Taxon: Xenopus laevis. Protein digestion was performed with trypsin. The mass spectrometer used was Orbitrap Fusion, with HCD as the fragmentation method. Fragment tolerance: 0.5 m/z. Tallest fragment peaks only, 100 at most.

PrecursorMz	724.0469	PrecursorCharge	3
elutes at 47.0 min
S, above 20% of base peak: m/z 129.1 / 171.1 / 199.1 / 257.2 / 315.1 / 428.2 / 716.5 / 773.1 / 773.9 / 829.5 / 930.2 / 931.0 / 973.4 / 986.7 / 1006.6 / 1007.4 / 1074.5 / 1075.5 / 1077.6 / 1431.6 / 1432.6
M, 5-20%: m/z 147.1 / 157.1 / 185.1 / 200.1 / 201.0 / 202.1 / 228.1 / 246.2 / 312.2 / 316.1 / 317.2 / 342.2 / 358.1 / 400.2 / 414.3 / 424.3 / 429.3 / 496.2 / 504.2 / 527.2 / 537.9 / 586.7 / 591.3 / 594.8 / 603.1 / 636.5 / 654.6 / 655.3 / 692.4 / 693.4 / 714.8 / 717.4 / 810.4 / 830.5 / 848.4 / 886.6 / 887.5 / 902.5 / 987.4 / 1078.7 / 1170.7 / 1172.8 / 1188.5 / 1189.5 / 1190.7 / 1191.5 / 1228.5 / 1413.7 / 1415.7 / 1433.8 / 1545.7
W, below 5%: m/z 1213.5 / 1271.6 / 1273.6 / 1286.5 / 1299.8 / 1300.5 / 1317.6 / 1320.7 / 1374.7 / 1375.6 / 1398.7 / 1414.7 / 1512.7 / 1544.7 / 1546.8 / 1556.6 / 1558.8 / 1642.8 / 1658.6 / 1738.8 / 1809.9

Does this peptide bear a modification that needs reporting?
Negative.

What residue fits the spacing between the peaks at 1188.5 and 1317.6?
The step is 129.1; glutamate (E) has residue mass 129.0 and matches it.

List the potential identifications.
VVISNLIGGENPEEKSEEVK (confidence 0.99)

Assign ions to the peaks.
y1 147.1, y2 246.2, y4 504.2, y5 591.3, y7 848.4, y9 1074.5, y9^2 537.9, y10 1188.5, y10^2 594.8, y11 1317.6, y12 1374.7, y13 1431.6, y13^2 716.5, y14 1544.7, y14^2 773.1, y15^2 829.5, y16^2 886.6, y17^2 930.2, y18^2 986.7, b2 199.1, b3 312.2, b5^2 257.2, y1-18 129.1, y2-18 228.1, y3-17 358.1, y13-18 1413.7, b5-17 496.2, a2 171.1, y12+i 1375.6, y13-18+i 1414.7

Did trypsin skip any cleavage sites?
1, namely after K15.

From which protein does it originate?
MGC83495 protein (vwa5a.2.L, Q6IND5), residues 550 to 569.